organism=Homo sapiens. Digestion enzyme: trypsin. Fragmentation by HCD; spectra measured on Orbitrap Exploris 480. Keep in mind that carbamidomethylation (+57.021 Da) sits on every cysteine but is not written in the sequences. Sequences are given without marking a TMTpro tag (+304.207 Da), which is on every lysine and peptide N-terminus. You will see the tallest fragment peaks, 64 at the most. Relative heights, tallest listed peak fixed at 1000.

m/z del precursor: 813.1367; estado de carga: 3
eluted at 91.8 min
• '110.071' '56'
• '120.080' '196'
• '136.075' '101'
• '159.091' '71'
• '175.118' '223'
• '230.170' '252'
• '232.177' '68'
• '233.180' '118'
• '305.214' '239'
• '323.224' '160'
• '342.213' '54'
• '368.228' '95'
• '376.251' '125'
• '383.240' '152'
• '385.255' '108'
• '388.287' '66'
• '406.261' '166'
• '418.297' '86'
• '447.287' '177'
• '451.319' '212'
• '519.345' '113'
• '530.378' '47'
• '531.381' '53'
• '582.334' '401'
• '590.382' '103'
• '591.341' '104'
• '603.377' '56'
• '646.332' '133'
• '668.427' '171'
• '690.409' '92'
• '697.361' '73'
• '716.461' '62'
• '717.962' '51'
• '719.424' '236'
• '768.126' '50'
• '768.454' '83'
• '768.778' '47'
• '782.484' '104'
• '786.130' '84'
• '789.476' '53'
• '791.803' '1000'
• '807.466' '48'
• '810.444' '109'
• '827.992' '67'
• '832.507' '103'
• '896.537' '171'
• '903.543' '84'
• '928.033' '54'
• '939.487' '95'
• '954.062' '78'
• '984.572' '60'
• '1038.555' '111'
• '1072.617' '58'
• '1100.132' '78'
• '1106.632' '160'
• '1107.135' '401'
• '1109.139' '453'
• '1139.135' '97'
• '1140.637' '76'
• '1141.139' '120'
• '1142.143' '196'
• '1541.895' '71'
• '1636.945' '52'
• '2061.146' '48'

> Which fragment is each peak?
175.118 is y1, 305.214 is whole tag, 368.228 is y3-NH3, 385.255 is y3, 406.261 is b1, 519.345 is b2, 582.334 is y5-CH4SO, 590.382 is b3, 646.332 is y5, 668.427 is b7 2+, 697.361 is y6-CH4SO, 717.962 is b8 2+, 719.424 is b4, 782.484 is b9 2+, 791.803 is parent-CH4SO 3+, 807.466 is parent-NH3 3+, 810.444 is y7-CH4SO, 832.507 is b5, 896.537 is b11 2+, 903.543 is b6, 939.487 is y8-CH4SO, 1038.555 is y9-CH4SO, 1541.895 is y11-CH4SO

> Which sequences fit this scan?
TLAEIAKVELDNM(+15.99)PLR, secure